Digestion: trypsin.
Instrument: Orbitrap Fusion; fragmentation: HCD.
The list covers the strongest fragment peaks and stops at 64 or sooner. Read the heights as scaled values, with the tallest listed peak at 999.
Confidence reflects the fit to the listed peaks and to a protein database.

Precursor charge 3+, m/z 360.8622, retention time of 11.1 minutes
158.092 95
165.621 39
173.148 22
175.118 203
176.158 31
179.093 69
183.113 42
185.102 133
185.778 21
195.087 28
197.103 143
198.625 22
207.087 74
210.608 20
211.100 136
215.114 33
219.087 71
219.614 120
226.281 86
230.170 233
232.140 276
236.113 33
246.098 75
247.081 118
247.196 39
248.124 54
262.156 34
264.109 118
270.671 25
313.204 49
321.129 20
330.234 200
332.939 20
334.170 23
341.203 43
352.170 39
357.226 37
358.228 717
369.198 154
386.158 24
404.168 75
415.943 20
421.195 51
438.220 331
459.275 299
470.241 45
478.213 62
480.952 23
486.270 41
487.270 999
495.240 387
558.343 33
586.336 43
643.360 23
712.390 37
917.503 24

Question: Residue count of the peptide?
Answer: Number of residues: 8.

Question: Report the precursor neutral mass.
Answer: Multiplying (m/z − 1.00728) by 3 gives a neutral mass of 1079.565 Da.

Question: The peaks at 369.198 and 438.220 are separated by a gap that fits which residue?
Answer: The distance between the peaks is 69.022, which fits the residue mass of serine (S) with dehydration, 69.021.

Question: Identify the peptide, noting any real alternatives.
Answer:
- (tmt)-QEVGS(-h2o)HGR | good

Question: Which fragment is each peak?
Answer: 175.118 [y1], 232.140 [y2], 369.198 [y3], 185.102 [y3^2], 438.220 [y4], 219.614 [y4^2], 495.240 [y5], 248.124 [y5^2], 358.228 [b1], 487.270 [b2], 586.336 [b3], 643.360 [b4], 158.092 [y1-NH3], 215.114 [y2-NH3], 352.170 [y3-NH3], 421.195 [y4-NH3], 210.608 [y4-H2O^2], 211.100 [y4-NH3^2], 478.213 [y5-NH3], 470.241 [b2-NH3], 330.234 [a1], 459.275 [a2], 558.343 [a3], 179.093 [int S(-h2o)H-CO], 195.087 [int HG], 207.087 [int S(-h2o)H], 246.098 [int GS(-h2o)H-H2O], 264.109 [int GS(-h2o)H], 321.129 [int GS(-h2o)HG], 230.170 [intact tag]